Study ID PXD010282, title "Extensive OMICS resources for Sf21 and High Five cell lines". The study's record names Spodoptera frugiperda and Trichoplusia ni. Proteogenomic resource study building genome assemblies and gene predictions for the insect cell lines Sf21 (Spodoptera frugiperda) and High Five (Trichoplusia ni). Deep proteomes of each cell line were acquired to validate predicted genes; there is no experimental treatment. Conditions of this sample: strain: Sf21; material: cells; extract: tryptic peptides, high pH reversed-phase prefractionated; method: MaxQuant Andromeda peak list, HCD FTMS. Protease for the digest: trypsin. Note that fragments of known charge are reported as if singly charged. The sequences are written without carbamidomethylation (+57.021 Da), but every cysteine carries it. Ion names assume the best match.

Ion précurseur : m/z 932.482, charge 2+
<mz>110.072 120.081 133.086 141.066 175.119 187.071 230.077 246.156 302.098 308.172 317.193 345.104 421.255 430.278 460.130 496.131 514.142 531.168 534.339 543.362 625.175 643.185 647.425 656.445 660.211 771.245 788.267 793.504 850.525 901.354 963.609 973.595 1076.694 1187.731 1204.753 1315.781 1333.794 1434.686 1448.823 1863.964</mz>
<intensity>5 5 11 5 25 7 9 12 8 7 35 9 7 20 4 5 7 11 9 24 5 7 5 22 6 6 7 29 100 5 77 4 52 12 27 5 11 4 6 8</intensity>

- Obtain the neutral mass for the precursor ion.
  Take the m/z, subtract 1.00728, multiply what remains by 2, and you get 1862.949 Da.

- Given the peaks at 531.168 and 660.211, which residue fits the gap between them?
  The peaks are 129.043 apart, matching glutamate (E) with residue mass 129.043.

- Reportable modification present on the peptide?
  No modifications to list.

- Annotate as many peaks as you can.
  H immonium (110.072) | y1 (175.119) | b2 (187.071) | internal-DN (230.077) | y2 (246.156) | b3 (302.098) | internal-LGH (308.172) | y3 (317.193) | internal-DDN (345.104) | internal-LLGH (421.255) | y4 (430.278) | internal-DDND (460.130) | b5-NH3 (514.142) | b5 (531.168) | y5 (543.362) | b6-NH3 (643.185) | y6 (656.445) | b6 (660.211) | b7-NH3 (771.245) | b7 (788.267) | y7 (793.504) | y8 (850.525) | b8 (901.354) | y9 (963.609) | y10 (1076.694) | y11-NH3 (1187.731) | y11 (1204.753) | y12-H2O (1315.781) | y12 (1333.794) | b13 (1434.686) | y13 (1448.823) | parent (1863.964)

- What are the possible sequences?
  ADDNDEQLLGHLLIAAR
Probability: 0.99

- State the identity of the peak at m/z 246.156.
  The signal at m/z 246.156 corresponds to y2, namely the last 2 residues (AR), charge 1+.

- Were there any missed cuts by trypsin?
  Missed sites: 0.

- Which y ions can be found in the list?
  y1, y2, y3, y4, y5, y6, y7, y8, y9, y10, y11, y12 and y13.